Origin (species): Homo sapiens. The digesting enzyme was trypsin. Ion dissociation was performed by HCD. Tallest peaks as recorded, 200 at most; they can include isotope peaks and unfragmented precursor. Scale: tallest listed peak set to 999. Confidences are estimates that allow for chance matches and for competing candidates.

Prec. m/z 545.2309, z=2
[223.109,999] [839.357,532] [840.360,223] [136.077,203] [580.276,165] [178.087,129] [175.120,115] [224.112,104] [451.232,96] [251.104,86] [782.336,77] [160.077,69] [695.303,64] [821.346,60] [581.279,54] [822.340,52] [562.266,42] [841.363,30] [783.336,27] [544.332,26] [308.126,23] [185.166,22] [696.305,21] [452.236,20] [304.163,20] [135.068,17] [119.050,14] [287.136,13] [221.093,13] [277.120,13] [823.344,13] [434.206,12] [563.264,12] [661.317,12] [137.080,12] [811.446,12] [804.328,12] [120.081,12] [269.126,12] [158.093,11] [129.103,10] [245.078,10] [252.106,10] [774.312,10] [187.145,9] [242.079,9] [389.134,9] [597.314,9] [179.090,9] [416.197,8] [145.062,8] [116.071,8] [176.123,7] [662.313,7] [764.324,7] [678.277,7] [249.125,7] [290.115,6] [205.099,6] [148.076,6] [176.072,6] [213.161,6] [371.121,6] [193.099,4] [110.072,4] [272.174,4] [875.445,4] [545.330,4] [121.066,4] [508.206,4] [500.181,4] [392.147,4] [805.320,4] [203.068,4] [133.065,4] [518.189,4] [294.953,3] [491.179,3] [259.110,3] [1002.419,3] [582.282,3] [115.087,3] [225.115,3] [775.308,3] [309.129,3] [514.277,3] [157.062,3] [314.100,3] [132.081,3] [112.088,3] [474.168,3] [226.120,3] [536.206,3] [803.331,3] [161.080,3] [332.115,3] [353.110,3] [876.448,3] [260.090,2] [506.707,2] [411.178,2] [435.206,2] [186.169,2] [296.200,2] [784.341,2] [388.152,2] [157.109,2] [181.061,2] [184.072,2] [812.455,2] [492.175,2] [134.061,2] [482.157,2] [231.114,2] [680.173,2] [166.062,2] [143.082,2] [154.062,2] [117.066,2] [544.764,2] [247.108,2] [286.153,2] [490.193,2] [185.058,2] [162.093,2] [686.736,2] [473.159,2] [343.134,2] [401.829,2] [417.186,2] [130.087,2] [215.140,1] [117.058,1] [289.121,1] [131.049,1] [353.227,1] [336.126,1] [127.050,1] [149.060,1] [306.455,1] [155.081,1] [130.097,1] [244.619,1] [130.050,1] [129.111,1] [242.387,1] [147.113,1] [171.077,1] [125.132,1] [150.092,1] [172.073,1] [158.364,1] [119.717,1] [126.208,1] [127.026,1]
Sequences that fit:
- SYGSDEFER - almost certain
Calculated mass: 1088.4411 Da
Mass error: +5.7 ppm
Protein: Zinc finger imprinted 2 (ZIM2, Q9NZV7)
Position in protein: 282-290
Organism: Homo sapiens
Order not fixed by the main ion series: none
Fragment annotation: 112.088 -> R-NH3 immonium; 117.066 -> int. GS-CO; 120.081 -> F immonium; 127.050 -> int. GS-H2O; 136.077 -> Y immonium; 137.080 -> Y immonium iso1; 145.062 -> int. GS; 157.109 -> y1-H2O+; 158.093 -> y1-NH3+; 175.120 -> y1+; 176.123 -> y1+ iso1; 185.058 -> int. SD-H2O; 193.099 -> int. YG-CO; 203.068 -> int. SD; 221.093 -> int. YG; 223.109 -> a2+; 224.112 -> a2+ iso1; 225.115 -> a2+ iso2; 242.079 -> int. GSD-H2O; 245.078 -> int. DE; 249.125 -> int. EF-CO; 251.104 -> b2+; 252.106 -> b2+ iso1; 259.110 -> int. EF-H2O; 260.090 -> int. GSD; 277.120 -> int. EF; 286.153 -> y2-H2O+; 287.136 -> y2-NH3+; 290.115 -> b3-H2O+; 304.163 -> y2+; 308.126 -> b3+; 309.129 -> b3+ iso1; 389.134 -> int. GSDE; 392.147 -> int. DEF; 411.178 -> y7-H2O++; 434.206 -> y3-NH3+; 435.206 -> y3-NH3+ iso1; 451.232 -> y3+; 452.236 -> y3+ iso1; 492.175 -> b5-H2O+; 562.266 -> y4-H2O+; 563.264 -> y4-H2O+ iso1; 580.276 -> y4+; 581.279 -> y4+ iso1; 582.282 -> y4+ iso2; 678.277 -> y5-NH3+; 695.303 -> y5+; 696.305 -> y5+ iso1; 764.324 -> y6-H2O+; 782.336 -> y6+; 783.336 -> y6+ iso1; 784.341 -> y6+ iso2; 821.346 -> y7-H2O+; 839.357 -> y7+; 840.360 -> y7+ iso1; 841.363 -> y7+ iso2; 1002.419 -> y8+